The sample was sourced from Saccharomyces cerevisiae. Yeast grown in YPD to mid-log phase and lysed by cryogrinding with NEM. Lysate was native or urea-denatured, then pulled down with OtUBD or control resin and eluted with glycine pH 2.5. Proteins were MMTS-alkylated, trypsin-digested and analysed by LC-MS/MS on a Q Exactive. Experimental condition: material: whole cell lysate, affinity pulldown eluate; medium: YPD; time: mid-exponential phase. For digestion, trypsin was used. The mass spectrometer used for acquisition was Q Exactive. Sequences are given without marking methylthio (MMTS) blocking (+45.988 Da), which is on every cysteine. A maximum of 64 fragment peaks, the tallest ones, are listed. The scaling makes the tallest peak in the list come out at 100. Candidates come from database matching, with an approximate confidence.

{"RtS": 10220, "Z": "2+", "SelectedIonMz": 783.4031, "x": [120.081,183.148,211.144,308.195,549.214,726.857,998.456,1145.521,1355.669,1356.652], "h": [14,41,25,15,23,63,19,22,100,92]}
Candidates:
1. LPPLFNCLSNFVR (90%)
Modified residues: only the fixed ones
Elemental formula: C72H112N18O17S2
Monoisotopic mass: 1564.7894 Da
Share of listed intensity explained: 72%
Backbone bonds with an ion: 5 of 12
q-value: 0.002
Protein match: U3 small nucleolar RNA-associated protein 10 (UTP10, P42945)
Assignments: 998.456 y8+ | 1145.521 y9+ | 1355.669 y11+ | 726.857 y12++ | 211.144 b2+ | 308.195 b3+ | 183.148 a2+ | 120.081 F immonium